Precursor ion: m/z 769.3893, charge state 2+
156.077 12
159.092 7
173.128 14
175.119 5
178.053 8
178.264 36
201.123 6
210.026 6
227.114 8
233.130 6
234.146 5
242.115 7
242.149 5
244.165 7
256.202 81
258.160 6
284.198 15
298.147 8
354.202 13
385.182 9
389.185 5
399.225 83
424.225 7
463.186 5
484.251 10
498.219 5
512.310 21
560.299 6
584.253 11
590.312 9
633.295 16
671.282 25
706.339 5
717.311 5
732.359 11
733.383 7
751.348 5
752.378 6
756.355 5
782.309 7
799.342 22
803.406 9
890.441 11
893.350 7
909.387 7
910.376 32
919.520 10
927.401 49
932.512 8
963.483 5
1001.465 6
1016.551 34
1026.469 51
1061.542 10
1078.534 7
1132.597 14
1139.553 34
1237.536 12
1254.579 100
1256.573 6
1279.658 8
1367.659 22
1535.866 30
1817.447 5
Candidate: (+57.02)-LLDLVQQSC(+57.02)NYK (80%)
Annotated peaks: 256.202 -> a2, 284.198 -> b2, 399.225 -> b3, 512.310 -> b4, 584.253 -> y4, 671.282 -> y5, 782.309 -> y6-NH3, 799.342 -> y6, 909.387 -> y7-H2O, 910.376 -> y7-NH3, 927.401 -> y7, 1026.469 -> y8, 1139.553 -> y9, 1254.579 -> y10, 1367.659 -> y11

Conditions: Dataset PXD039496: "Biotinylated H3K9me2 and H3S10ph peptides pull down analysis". Sample origin: Mus musculus. Conditions of this sample: strain: EGFP-SSC cell line; material: spermatogonial stem cell lysate; treatment: H3K9me2 peptide bait; time: 48 h differentiation co-culture; extract: biotin-streptavidin peptide pull-down, on-bead digest. Digestion: trypsin. Acquisition instrument: Orbitrap Fusion Lumos. Note that fragments of known charge are reported as if singly charged.